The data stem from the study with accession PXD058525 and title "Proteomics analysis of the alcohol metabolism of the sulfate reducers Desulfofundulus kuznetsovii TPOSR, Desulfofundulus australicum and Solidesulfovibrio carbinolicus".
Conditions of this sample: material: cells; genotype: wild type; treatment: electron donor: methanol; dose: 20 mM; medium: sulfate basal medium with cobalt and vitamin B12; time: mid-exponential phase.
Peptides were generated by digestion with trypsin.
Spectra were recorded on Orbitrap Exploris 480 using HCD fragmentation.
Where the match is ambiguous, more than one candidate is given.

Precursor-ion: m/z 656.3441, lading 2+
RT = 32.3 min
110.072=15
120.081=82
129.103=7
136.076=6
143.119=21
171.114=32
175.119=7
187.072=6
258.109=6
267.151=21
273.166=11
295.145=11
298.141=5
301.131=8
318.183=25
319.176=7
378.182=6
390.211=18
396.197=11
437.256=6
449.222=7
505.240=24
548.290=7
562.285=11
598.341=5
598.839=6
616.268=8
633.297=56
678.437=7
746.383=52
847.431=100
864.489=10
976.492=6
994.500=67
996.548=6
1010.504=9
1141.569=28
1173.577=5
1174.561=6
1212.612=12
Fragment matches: 175.12 = y1 +R | 319.18 = y3 +SG | 390.21 = y4 +A | 505.24 = y5 +D | 633.30 = y6 +Q | 746.38 = y7 +I | 847.43 = y8 +T | 994.50 = y9 +F | 1141.57 = y10 +F | 1212.61 = y11 +A | 171.11 = b2 +VA | 318.18 = b3 +F | 616.27 = y6-NH3 | 562.29 = y10-H2O(2+) | 548.29 = b5-H2O | 143.12 = a2 | 187.07 = internal DA | 267.15 = internal FF-CO | 295.15 = internal FF | 378.18 = internal FFT-H2O | 396.20 = internal FFT | 120.08 = immonium F
Call: VAFFTIQDASGR
Probability correct: 99%
Mods: none | Molecular formula: C59H90N16O18 | Calculated monoisotopic mass: 1310.6619 Da | Protein match: Lysine--tRNA ligase (lysS, A0A4P6HML2) | Residues: 105-116 | Neutral mass: 1310.674 Da